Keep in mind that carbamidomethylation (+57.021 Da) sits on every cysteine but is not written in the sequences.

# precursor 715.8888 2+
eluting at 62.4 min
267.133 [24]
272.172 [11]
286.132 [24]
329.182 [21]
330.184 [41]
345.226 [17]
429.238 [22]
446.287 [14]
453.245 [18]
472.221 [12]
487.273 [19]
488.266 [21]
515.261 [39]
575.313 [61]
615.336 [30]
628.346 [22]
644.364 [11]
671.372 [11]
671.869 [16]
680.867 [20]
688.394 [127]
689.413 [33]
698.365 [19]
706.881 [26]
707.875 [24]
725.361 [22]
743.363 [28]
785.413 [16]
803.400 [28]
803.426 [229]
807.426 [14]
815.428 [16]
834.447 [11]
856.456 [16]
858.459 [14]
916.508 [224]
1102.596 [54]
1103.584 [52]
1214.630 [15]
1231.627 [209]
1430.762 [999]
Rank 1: AKEWLDIETGLR
Assignment confidence: near certain
Alternatives: none in contention
Chemical formula: C64H103N17O20; Share of listed intensity explained: 81%; Backbone bonds with an ion: 7 of 11; Protein: TonB-dependent receptor, plug (Fjoh_3092, A5FFB9); Taxon: Flavobacterium johnsoniae
Fragment annotation: 329.182 [b3]; 345.226 [y3]; 429.238 [y4-NH3]; 515.261 [b4]; 575.313 [y5]; 628.346 [b5]; 671.372 [y6-NH3]; 688.394 [y6]; 706.881 [precursor-H2O++]; 725.361 [b6-H2O]; 743.363 [b6]; 785.413 [y7-H2O]; 803.426 [y7]; 856.456 [b7]; 916.508 [y8]; 1102.596 [y9]; 1231.627 [y10]; 1430.762 [precursor]

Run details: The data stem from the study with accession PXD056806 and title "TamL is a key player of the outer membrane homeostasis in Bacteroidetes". This one is from Flavobacterium johnsoniae. The sample: medium: CYE medium. Protein digestion was performed with trypsin. MS used: timsTOF Pro.